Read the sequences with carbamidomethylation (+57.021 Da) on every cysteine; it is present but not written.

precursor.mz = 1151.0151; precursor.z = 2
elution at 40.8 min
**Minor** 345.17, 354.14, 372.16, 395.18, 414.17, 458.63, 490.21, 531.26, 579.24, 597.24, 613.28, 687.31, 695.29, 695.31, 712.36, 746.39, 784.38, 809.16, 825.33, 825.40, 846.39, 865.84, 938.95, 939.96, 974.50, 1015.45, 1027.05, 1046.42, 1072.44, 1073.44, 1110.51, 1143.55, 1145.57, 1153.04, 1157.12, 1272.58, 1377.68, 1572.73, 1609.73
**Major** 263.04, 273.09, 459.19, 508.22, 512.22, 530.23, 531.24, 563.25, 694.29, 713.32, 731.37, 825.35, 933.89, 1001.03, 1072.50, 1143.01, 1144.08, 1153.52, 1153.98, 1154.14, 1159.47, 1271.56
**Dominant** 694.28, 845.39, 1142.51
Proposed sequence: GTNVSATVDGQLSM[Oxidation]VMGEDM[Oxidation]VK - 95%
Modified residues: oxidation on M14 and oxidation on M20
Chemical formula: C92H157N25O37S3
Theoretical neutral mass: 2300.0334 Da
Error: -7.7 ppm
Intensity explained: 40%
Backbone bonds with an ion: 12 of 21
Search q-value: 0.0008
Residues the ladder does not order: G1-T2, T7-D9, G10-Q11, S13-M14, G17-E18, D19-K22
Ion assignments: 508.22 y4, 694.28 y6 +GE, 825.35 y7 +M, 1271.56 y11, 1072.44 y20++, 273.09 b3 +GTN, 372.16 b4 +V, 459.19 b5 +S, 530.23 b6 +A, 845.39 b9 +TVD, 1143.55 b12 +GQL, 1377.68 b14 +SM[Oxidation], 490.21 y4-H2O, 354.14 b4-H2O, 512.22 b6-H2O, 613.28 b7-H2O, 712.36 b8-H2O, 713.32 b8-NH3, 531.24 b6 M+1, 846.39 b9 M+1, 1272.58 y11 M+1

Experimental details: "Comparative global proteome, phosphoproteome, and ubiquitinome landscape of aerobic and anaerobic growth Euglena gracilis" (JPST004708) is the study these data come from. The sample under study is from Euglena gracilis. Sample details: strain: NIES-48; material: cells; treatment: aerobic; medium: nitrogen-free modified Cramer-Myers medium pH 3.5; extract: K-epsilon-GG ubiquitin remnant peptide enrichment; method: timsTOF HT, 60 min gradient, DDA. The proteins were cleaved with trypsin. The fragment scans are low resolution (about ±0.5 m/z).